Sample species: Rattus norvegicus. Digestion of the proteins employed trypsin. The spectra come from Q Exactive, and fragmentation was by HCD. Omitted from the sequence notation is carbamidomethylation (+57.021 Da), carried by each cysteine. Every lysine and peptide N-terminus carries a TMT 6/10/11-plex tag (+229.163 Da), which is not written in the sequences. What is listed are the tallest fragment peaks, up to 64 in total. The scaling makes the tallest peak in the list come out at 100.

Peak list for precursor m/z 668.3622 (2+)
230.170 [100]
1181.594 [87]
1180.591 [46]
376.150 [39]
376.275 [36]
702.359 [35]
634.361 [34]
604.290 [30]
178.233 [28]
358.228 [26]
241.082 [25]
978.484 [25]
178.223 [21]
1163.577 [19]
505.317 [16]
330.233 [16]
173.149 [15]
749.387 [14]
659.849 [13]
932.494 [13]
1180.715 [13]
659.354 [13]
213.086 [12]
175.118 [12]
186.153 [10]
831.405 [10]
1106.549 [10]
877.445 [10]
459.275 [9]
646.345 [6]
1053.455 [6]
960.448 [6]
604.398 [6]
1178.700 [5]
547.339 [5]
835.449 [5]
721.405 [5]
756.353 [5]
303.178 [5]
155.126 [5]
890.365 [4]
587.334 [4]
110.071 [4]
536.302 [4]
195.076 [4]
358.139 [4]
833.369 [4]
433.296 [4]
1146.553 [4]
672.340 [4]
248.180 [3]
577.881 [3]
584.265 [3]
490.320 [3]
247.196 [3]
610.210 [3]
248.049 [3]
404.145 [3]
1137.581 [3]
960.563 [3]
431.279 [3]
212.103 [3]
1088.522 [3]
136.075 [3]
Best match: QTQDEEK [firm]
Molecular formula: C50[13C]8H96N12[15N]2O21
Mass error: +1.1 ppm
Backbone bonds with an ion: 6 of 6
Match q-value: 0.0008
From protein: Arf-GAP with SH3 domain, ANK repeat and PH domain-containing protein 1 (Asap1, Q1AAU6)
Location: 277-283
Precursor neutral mass: 1334.710 Da
Peak assignments:
230.170	intact tag
376.275	y1+
702.359	b4+
634.361	y3+
358.228	b1+
978.484	y6+
505.317	y2+
330.233	a1+
749.387	y4+
659.849	precursor-NH3++
659.354	precursor-H2O++
831.405	b5+
877.445	y5+
459.275	b2+
960.448	b6+
587.334	b3+
431.279	a2+